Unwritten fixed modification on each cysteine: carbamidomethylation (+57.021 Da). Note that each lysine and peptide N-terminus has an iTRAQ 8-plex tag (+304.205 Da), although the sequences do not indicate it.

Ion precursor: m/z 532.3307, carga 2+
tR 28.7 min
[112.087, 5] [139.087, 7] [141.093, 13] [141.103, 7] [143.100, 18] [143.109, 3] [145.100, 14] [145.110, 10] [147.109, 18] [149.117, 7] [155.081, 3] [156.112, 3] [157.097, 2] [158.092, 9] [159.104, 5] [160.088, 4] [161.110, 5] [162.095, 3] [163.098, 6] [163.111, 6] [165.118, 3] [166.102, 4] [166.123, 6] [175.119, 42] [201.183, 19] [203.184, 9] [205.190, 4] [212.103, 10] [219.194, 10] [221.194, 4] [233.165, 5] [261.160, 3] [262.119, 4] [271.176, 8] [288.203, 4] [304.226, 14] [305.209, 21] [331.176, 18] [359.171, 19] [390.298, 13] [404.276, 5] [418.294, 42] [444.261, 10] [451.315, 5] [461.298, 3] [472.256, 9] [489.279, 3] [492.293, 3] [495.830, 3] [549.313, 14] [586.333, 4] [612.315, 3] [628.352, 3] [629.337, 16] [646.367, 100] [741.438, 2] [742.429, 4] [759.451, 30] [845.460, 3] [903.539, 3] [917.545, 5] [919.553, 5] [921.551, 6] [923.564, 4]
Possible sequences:
* IPGGFLR (secure, 98%)
Mods: only the fixed ones | Theoretical neutral mass: 1062.6493 Da | Backbone bonds with an ion: 5 of 6 | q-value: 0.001 | Species: Microcystis aeruginosa | Order not shown by the fragments: G4-F5
Annotation: 175.119 = y1 | 288.203 = y2 | 492.293 = y4 | 549.313 = y5 | 646.367 = y6 | 418.294 = b1 | 158.092 = y1-NH3 | 271.176 = y2-NH3 | 629.337 = y6-NH3 | 390.298 = a1 | 212.103 = internal PGG | 262.119 = internal GGF | 359.171 = internal PGGF | 472.256 = internal PGGFL | 112.087 = R-NH3 immonium

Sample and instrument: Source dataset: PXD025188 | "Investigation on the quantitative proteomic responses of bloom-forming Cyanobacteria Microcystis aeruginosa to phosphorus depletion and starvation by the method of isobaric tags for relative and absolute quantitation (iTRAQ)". Organism(s): Microcystis aeruginosa. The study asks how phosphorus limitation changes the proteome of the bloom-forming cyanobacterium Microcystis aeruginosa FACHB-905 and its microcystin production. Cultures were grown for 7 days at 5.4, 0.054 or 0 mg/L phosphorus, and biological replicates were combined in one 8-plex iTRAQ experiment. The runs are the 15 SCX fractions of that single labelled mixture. Sample conditions: strain: FACHB-905; material: cells; medium: BG-11 with varied phosphorus; time: 7 days; mixed conditions: phosphorus 5.4 mg/L (2 replicates), 0.054 mg/L (3 replicates), 0 mg/L (3 replicates); fraction: SCX fraction 5. Proteolysis was carried out with trypsin. Data were collected with HCD fragmentation on Q Exactive HF.